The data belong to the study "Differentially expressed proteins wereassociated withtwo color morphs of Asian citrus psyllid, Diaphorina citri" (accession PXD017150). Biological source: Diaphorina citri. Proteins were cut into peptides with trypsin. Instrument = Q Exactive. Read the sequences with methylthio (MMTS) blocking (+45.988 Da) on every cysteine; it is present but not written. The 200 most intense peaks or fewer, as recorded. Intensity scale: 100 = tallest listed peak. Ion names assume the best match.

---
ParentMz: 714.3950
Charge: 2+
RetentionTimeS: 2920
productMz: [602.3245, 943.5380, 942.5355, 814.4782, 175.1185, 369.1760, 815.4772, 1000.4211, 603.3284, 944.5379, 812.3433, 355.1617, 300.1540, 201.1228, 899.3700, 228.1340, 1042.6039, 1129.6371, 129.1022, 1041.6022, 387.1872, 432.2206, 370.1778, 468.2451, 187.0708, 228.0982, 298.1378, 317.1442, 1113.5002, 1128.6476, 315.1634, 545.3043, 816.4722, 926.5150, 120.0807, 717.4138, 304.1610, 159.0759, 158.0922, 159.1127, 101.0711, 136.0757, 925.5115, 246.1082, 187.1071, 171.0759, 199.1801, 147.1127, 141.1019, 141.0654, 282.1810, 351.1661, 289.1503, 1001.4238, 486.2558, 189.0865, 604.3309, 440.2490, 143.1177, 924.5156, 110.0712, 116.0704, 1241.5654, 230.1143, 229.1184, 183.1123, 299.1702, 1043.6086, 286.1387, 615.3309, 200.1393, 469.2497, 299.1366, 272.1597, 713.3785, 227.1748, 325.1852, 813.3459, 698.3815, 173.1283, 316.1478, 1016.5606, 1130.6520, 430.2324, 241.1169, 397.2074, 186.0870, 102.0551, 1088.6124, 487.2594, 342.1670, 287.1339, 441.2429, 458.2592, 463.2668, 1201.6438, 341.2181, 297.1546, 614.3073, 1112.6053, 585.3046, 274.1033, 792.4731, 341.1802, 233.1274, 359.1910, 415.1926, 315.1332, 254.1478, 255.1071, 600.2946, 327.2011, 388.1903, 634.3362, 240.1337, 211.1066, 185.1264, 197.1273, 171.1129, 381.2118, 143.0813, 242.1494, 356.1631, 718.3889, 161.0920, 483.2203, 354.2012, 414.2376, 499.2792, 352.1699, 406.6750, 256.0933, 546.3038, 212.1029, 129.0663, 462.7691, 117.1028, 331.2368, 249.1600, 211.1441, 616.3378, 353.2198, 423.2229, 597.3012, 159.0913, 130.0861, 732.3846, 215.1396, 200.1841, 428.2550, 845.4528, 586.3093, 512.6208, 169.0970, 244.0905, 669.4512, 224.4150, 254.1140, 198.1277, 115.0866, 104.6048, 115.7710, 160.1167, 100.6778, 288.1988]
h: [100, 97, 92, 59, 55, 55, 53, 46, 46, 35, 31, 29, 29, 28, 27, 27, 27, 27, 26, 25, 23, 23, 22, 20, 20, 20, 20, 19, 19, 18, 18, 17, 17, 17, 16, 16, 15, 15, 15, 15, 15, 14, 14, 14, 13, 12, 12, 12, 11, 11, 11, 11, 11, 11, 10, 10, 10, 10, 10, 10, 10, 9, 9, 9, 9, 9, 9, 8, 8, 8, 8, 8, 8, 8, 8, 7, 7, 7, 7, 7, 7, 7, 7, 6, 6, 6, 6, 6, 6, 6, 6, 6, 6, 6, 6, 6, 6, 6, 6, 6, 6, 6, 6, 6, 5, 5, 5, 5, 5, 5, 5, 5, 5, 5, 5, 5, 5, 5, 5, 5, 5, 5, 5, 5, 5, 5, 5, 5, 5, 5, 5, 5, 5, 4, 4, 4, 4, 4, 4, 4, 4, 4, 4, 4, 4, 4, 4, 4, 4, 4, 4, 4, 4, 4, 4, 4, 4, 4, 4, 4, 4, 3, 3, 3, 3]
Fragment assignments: 602.3245 y5+, 943.5380 y8+ iso1, 942.5355 y8+, 814.4782 y7+, 175.1185 y1+, 369.1760 b4-H2O+, 815.4772 y7+ iso1, 603.3284 y5+ iso1, 944.5379 y8+ iso2, 300.1540 b3+, 201.1228 internal LS, 228.1340 internal VQ, 1042.6039 y9+ iso1, 1041.6022 y9+, 387.1872 b4+, 432.2206 y3+, 370.1778 b4-H2O+ iso1, 468.2451 b5-H2O+, 187.0708 b2+, 298.1378 internal DLS-H2O, 315.1634 internal SVQ, 545.3043 y4+, 926.5150 y8-NH3+ iso1, 304.1610 y2+, 159.0759 a2+, 158.0922 y1-NH3+, 159.1127 internal SV-CO, 101.0711 immonium Q, 925.5115 y8-NH3+, 187.1071 internal SV, 486.2558 b5+, 604.3309 y5+ iso2, 143.1177 internal IG-CO, 924.5156 y8-H2O+, 229.1184 internal DL, 183.1123 internal LS-H2O, 299.1702 internal GLQ, 1043.6086 y9+ iso2, 200.1393 internal VQ-CO, 469.2497 b5-H2O+ iso1, 272.1597 a3+, 698.3815 y6-NH3+, 173.1283 internal LS-CO, 316.1478 internal DLS, 102.0551 immonium E, 487.2594 b5+ iso1, 287.1339 y2-NH3+, 458.2592 a5+, 341.2181 internal QVI, 297.1546 internal SVQ-H2O, 614.3073 b6+, 585.3046 y5-NH3+, 359.1910 a4+, 415.1926 y3-NH3+, 327.2011 internal VQV, 388.1903 b4+ iso1, 171.1129 internal IG, 242.1494 internal LQ, 414.2376 internal SVQV, 546.3038 y4+ iso1, 462.7691 y8-H2O++, 586.3093 y5-NH3+ iso1, 169.0970 internal SV-H2O, 160.1167 internal SV-CO iso1
Possible identities:
#1 ADLSVQVIGLQER [high]
Chemical formula: C61H106N18O21; Calculated mass: 1426.7780 Da; Explained intensity: 59%; Backbone bonds with an ion: 10 of 12; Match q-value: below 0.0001; Protein: Paramyosin, long form (LOC103508718, A0A3Q0IRX6); Protein's organism: Diaphorina citri; Neutral mass: 1426.775 Da; Order not fixed by the main ion series: A1-D2, V7-I8